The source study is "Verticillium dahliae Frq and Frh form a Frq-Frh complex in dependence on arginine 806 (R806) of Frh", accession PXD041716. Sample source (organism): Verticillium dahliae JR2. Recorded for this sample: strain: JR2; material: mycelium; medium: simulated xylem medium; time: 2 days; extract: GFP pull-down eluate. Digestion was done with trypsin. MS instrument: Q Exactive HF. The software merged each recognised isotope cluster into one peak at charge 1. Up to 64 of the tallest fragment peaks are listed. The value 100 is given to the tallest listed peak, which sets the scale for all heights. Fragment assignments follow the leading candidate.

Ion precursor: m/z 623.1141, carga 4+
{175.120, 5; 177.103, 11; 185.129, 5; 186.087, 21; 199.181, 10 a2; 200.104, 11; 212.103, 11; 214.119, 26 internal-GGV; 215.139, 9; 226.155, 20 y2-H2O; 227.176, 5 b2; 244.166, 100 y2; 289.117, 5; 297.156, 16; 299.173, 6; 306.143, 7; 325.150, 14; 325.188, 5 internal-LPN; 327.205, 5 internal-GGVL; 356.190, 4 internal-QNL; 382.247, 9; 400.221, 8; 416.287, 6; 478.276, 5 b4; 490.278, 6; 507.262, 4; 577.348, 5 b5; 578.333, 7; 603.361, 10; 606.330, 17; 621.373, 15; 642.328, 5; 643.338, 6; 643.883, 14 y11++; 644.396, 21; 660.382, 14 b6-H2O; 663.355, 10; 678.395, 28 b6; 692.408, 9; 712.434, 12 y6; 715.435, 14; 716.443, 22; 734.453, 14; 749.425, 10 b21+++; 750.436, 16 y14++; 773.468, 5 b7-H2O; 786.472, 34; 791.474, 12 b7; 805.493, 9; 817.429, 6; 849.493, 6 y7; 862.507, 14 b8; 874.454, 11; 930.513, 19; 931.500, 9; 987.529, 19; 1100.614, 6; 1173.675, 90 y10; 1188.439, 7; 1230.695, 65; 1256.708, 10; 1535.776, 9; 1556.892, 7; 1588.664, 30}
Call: LLGH(cam)VTIAQGGVLPNIHQNLLPK [40%]; or (cam)-LLGHVTIAQGGVLPNIHQNLLPK [25%]
Neutral mass: 2488.427 Da